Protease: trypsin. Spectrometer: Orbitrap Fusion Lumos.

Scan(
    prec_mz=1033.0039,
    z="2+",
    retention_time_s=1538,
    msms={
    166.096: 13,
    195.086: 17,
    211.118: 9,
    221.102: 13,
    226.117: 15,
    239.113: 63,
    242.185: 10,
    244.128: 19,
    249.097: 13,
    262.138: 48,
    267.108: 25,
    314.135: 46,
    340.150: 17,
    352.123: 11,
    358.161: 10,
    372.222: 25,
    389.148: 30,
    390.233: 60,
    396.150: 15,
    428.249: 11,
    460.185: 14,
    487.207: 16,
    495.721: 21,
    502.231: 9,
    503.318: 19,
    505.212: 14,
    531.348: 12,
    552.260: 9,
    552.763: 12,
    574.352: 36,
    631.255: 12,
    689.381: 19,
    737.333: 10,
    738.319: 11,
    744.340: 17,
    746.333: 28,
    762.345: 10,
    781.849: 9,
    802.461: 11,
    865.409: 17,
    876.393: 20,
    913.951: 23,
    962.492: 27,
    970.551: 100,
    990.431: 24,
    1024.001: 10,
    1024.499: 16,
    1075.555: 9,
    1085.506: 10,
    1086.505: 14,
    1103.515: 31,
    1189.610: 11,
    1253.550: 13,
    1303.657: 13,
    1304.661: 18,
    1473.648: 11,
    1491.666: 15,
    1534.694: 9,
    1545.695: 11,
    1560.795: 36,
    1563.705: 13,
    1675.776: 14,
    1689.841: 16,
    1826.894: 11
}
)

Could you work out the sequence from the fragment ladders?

A neutral mass of 2063.993 Da follows from the precursor at m/z 1033.0039 with charge 2+.

y series, C-terminal end first, starting from the mass of water plus a proton (19.018):
y2 262.138: +243.120 = tentatively D + K, or G + W, or R + S, order unknown
y3 390.233: +128.095 = K
y4 503.318: +113.085 = L/I
y5 574.352: +71.034 = A
y6 689.381: +115.029 = D
y7 802.461: +113.080 = L/I
y8 962.492: +160.031 = C(+57.02)
y10 1189.610: +227.118 = tentatively L/I + N, or Q + V, order unknown
y11 1303.657: +114.047 = N
y ion 1560.795: +257.138 = tentatively E + K, or R + T, order unknown
y ion 1689.841: +129.046 = E
y ion 1826.894: +137.053 = H
End of the y ladder to MH+: 238.11 = tentatively H + T, order unknown

From the N-terminus, the b series, with one proton (1.007) as its origin:
b2 239.113: +238.106 = tentatively H + T, order unknown
b4 505.212: +266.099 = tentatively E + H, order unknown
b ion 762.345: +257.133 = tentatively A + W, or E + K, or R + T, order unknown
b ion 876.393: +114.048 = N
b ion 990.431: +114.038 = N
b ion 1103.515: +113.084 = L/I
b ion 1491.666: +388.151 = an unread stretch
b ion 1675.776: +184.110 = tentatively A + L/I, order unknown
Subtract the last b ion from the whole peptide (MH+, less water): 371.21 = an unread stretch

Partial sequence: (238.106 Da)HE(257.133 Da)NNLC(cam)LDALK(243.120 Da). L = Leu or Ile.

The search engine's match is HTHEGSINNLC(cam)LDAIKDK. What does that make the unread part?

Gap 238.106 -> HT (238.107)
Gap 257.133 -> GSI (257.138)
Gap 243.120 -> DK (243.122)
The whole peptide comes to 2064.006 Da, against 2063.993 measured.

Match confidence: 99%
Peak assignments:
a2	211.118
b2-H2O	221.102
b2	239.113
IK internal	242.185
y2-H2O	244.128
HE-H2O internal	249.097
y2	262.138
HE internal	267.108
b3-H2O	358.161
y3-H2O	372.222
C(cam)LD internal	389.148
y3	390.233
DAIK internal	428.249
C(cam)LDA internal	460.185
b4-H2O	487.207
b9^2	495.721
LC(cam)LD internal	502.231
y4	503.318
b4	505.212
b10^2	552.260
b10^2 isotope	552.763
y5	574.352
b6-H2O	631.255
y6	689.381
b13-H2O^2	737.333
b7-H2O	744.340
b13^2	746.333
b7	762.345
b14^2	781.849
y7	802.461
b8	876.393
y16^2	913.951
y8	962.492
b9	990.431
prec-H2O^2	1024.001
prec-NH3^2	1024.499
b10-H2O	1085.506
b10	1103.515
y10	1189.610
y11	1303.657
y11 isotope	1304.661
b13-H2O	1473.648
b13	1491.666
y14	1560.795
b15	1675.776
y15	1689.841
y16	1826.894